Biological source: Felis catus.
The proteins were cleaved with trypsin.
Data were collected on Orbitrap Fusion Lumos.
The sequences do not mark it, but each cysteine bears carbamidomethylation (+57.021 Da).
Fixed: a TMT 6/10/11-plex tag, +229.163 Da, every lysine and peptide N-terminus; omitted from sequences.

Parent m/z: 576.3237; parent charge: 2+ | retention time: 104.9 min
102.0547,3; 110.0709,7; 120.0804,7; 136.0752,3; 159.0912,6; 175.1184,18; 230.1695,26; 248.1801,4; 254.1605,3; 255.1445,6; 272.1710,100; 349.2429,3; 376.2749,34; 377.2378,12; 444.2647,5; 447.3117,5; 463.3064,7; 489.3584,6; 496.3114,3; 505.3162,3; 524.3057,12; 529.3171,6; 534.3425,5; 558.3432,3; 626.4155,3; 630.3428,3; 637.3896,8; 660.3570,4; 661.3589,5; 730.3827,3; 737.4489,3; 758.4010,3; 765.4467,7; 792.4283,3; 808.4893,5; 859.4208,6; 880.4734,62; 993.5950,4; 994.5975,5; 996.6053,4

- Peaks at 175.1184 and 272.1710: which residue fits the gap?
  Delta = 97.0526; match: proline (P) (residue mass 97.0528).

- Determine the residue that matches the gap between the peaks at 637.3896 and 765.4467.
  The distance between the peaks is 128.0571, which fits the residue mass of glutamine (Q), 128.0586.

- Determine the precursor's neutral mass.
  1150.633 Da = 2 × (m/z − 1.00728).

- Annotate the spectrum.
  175.12 [y1 +R], 272.17 [y2 +P], 377.24 [b1 +F], 524.31 [b2 +F], 637.39 [b3 +L], 765.45 [b4 +Q], 880.47 [b5 +D], 254.16 [y2-H2O], 255.14 [y2-NH3], 349.24 [a1], 496.31 [a2], 737.45 [a4], 120.08 [Imm-F], 230.17 [whole tag]

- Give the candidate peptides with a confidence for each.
  FFLQDPR (very high)

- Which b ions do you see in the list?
  b1, b2, b3, b4 and b5.